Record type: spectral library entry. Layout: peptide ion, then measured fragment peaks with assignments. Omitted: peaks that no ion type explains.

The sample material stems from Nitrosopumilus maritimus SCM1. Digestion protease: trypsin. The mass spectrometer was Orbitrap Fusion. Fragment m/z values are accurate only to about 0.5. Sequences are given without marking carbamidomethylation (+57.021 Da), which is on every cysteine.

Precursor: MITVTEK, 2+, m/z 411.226
129.23	204	y1-H2O
147.23	213	y1
217.19	999	a2
245.18	108	b2
258.22	134	y2-H2O
276.21	125	y2
359.27	43	y3-H2O
377.28	475	y3
378.23	74	y3+i
476.29	129	y4
477.33	43	y4+i
559.31	56	y5-H2O
577.35	626	y5
578.31	185	y5+i
690.46	183	y6
691.47	76	y6+i
Reliability: 99%

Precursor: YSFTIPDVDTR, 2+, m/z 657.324
120.07	144	Imm-F
223.13	76	a2
233.10	37	b2-H2O
251.13	111	b2
276.20	290	y2
351.65	29	y6²⁺
380.20	69	b3-H2O
481.25	206	b4-H2O
490.30	118	y4
499.30	67	b4
584.35	29	a5
594.29	49	b5-H2O
605.37	38	y5
702.41	999	y6
703.35	321	y6+i
815.50	143	y7
816.46	78	y7+i
916.51	220	y8
917.53	79	y8+i
1063.62	124	y9
1064.60	55	y9+i
1150.62	58	y10
1151.66	27	y10+i
Reliability: 99%

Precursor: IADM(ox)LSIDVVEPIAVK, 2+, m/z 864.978
300.10	442	b3
413.24	270	y4-NH3
447.14	459	b4
527.39	460	y5
656.40	282	y6
755.50	395	y7
969.58	842	y9
1082.69	534	y10
1083.66	449	y10+i
1169.67	999	y11
1170.71	414	y11+i
1282.80	324	y12
Reliability: 99%

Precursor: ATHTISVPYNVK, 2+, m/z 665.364
129.13	517	y1-H2O
147.12	381	y1
310.23	467	b3
393.19	242	b4-H2O
411.27	663	b4
506.32	447	b5-H2O
579.33	422	y10²⁺
593.40	189	b6-H2O
620.35	999	y5
621.38	462	y5+i
656.39	434	parent-H2O²⁺
692.41	408	b7-H2O
702.48	202	y6-NH3
806.47	763	y7
919.54	592	y8
920.52	246	y8+i
1020.68	636	y9
1021.61	478	y9+i
Reliability: 99%

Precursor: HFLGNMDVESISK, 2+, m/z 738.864
129.13	204	y1-H2O
216.09	93	y2-H2O
234.14	391	y2
257.17	619	a2
285.14	999	b2
347.21	96	y3
380.23	357	b3-H2O
398.14	144	b3
434.25	127	y4
563.33	82	y5
662.40	131	y6
672.40	71	a6
729.86	79	parent-H2O²⁺
777.42	87	y7
815.37	245	b7
914.45	172	b8
1043.51	124	b9
1044.56	105	b9+i
1079.58	385	y10
1080.56	201	y10+i
1112.50	110	b10-H2O
1130.53	118	b10
1131.51	85	b10+i
1192.64	948	y11
1193.63	508	y11+i
1339.72	377	y12
1340.76	217	y12+i
Reliability: 99%